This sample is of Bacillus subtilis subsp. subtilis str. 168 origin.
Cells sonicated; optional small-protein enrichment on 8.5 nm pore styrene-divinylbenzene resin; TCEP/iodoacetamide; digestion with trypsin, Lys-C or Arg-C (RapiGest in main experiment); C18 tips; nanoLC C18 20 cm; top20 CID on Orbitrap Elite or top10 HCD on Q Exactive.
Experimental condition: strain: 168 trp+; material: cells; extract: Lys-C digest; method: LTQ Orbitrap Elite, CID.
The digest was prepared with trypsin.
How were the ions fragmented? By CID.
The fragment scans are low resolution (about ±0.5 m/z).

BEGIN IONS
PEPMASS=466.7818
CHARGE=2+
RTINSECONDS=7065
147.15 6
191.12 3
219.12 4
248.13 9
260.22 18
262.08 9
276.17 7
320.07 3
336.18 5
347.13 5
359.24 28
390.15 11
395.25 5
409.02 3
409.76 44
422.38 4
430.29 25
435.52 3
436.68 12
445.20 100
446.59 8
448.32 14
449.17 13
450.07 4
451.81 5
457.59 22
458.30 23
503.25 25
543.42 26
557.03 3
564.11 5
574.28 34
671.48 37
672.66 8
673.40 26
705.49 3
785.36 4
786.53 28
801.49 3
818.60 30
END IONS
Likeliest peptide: (+43.01)-AFQLAVLK (prob. 90%)
Mods: carbamylation on the N-terminus
Molecular formula: C44H73N11O11
Backbone bonds with an ion: 7 of 7
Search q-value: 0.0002
Observed mass: 931.549 Da
Residues the ladder does not order: none
Identified fragments:
409.76	y7(2+)
671.48	y6
574.28	b5
818.60	y7
786.53	b7
359.24	y3
673.40	b6
543.42	y5
503.25	b4
430.29	y4
457.59	p-H2O(2+)
260.22	y2
390.15	b3
262.08	b2
672.66	y6 13C
147.15	y1
336.18	y6(2+)
801.49	y7-NH3